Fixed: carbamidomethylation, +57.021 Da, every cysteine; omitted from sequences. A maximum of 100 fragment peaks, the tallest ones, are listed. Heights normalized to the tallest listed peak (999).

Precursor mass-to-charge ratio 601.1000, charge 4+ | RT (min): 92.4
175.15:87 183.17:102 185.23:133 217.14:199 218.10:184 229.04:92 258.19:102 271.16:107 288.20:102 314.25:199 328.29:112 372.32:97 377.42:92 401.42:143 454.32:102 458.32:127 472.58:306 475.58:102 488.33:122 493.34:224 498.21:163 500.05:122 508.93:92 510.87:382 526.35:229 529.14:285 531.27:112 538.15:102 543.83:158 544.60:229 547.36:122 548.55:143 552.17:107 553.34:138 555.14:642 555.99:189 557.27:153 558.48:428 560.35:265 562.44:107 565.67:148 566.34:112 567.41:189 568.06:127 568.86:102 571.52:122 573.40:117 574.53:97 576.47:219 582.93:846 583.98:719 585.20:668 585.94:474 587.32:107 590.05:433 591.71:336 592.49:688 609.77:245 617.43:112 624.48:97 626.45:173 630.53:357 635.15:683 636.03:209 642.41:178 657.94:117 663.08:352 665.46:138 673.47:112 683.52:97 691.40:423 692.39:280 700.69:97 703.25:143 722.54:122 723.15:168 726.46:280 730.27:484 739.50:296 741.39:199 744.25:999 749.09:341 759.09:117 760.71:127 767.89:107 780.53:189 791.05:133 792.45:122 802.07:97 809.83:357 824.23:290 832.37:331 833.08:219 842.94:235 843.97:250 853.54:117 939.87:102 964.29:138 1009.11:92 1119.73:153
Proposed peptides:
- TASQSELPALLVILTSLPELKR, carrying a sodium ion in place of a proton (+21.982 Da) at an undetermined site: high
Ion assignments: 175.15: y1, 642.41: y5, 472.58: y8++, 635.15: y11++, 691.40: y12++, 832.37: y15++, 555.14: y15+++, 964.29: y17++, 567.41: b11++, 673.47: b13++, 730.27: b14++, 780.53: b15++, 824.23: b16++, 558.48: b11-H2O++

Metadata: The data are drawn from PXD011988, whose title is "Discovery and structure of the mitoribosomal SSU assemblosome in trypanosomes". The sample is from Trypanosoma brucei brucei TREU927. Proteins were subjected to digestion with trypsin. Acquired on LTQ Orbitrap Elite. MS2 resolution: low (0.5 m/z tolerance).